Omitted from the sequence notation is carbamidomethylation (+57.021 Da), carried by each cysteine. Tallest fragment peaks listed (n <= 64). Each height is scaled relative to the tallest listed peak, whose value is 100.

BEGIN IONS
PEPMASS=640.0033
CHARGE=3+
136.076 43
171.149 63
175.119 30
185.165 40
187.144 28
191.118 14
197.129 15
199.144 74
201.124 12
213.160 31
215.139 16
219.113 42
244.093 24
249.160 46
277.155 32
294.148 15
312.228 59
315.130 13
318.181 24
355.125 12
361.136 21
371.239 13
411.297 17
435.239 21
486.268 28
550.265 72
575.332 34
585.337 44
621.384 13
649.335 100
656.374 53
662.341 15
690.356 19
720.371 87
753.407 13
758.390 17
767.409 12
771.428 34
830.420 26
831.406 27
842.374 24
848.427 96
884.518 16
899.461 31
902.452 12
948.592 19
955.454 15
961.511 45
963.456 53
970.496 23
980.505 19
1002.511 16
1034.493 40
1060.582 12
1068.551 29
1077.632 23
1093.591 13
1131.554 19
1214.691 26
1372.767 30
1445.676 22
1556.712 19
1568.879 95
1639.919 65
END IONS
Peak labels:
171.149 a2
175.119 y1
185.165 int(VL-CO)
199.144 b2
201.124 int(VT)
213.160 int(VL)
244.093 int(DQ)
312.228 b3
315.130 int(ADQ)
361.136 int(TGSD)
371.239 y3-CH4SO
411.297 b4
435.239 y3
486.268 y4-CH4SO
550.265 y4
585.337 y5-CH4SO
649.335 y5
656.374 y6-CH4SO
720.371 y6
753.407 b8-H2O
771.428 b8
830.420 y7-H2O
831.406 y7-NH3
848.427 y7
884.518 b9
899.461 y8-CH4SO
963.456 y8
970.496 y9-CH4SO
1034.493 y9
Peptide: VVLVTGSDLADQAVDM[Oxidation]LR
Probability correct: 0.99
Theoretical neutral mass: 1916.9877 Da | Mass error: +0.2 ppm | Matched intensity: 56% | Bonds covered: 12 of 17 | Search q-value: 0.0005 | From protein: Hydroxyacid dehydrogenase (HWQ14_06310, A0A7H8UBS4) | Taxon: Enterobacter cloacae

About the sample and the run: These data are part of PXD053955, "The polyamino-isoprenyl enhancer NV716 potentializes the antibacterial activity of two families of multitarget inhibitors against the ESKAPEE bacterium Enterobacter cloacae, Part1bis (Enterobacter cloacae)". Sampled organism(s): Enterobacter cloacae. Recorded for this sample: strain: ATCC 23355; material: cell lysate; extract: streptavidin enrichment of click-labelled proteins. Protease used: trypsin. Mass spectrometer: Q Exactive Plus. Peaks come from MaxQuant's processed lists, in which most multiply charged fragments are given as 1+.